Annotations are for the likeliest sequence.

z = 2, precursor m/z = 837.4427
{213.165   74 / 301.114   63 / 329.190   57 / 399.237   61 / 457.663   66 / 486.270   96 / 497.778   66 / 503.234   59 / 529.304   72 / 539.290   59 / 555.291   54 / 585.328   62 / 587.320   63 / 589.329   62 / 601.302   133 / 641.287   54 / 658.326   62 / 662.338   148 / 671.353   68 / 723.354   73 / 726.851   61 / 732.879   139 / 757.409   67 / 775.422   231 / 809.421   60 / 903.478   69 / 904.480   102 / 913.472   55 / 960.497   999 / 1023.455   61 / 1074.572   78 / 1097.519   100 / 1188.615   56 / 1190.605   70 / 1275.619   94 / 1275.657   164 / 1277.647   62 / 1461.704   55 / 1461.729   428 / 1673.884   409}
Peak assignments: 960.497 (y9); 1461.729 (y13); 1673.884 (prec); 775.422 (y7); 1275.657 (y12); 662.338 (y6); 601.302 (b5); 486.270 (b4); 529.304 (y5-18); 903.478 (y8); 757.409 (y7-18); 399.237 (b3); 1188.615 (y11)
Possible peptides:
* VLWSDLGQLDSIEAK [near certain]
Modified residues: none
Molecular formula: C75H120N18O25
Calculated mass: 1672.8672 Da
Intensity explained: 61%
Backbone bonds with an ion: 8 of 14
Protein match: Protein RISC-INTERACTING CLEARING 3'-5' EXORIBONUCLEASE 2 (RICE2, Q9FNG3)
Taxon: Arabidopsis thaliana

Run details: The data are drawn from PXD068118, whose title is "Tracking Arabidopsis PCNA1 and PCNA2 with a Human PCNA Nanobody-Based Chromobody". Origin (species): Arabidopsis thaliana. Buds cross-linked with formaldehyde, nuclear extract sonicated, RFP-Trap magnetic agarose immunoprecipitation, Laemmli elution, methanol precipitation, DTT/iodoacetamide, trypsin digestion; nanoElute 2 with Aurora 25 cm C18 column, 70-min gradient, timsTOF Pro 2 DDA. Experimental condition: material: flower buds; genotype: pPCNA1-PCNA1-TagRFP expressing; treatment: pull-down with RFP-Trap; extract: formaldehyde cross-linked RFP-Trap immunoprecipitate. Digest: trypsin. Instrument: timsTOF Pro 2.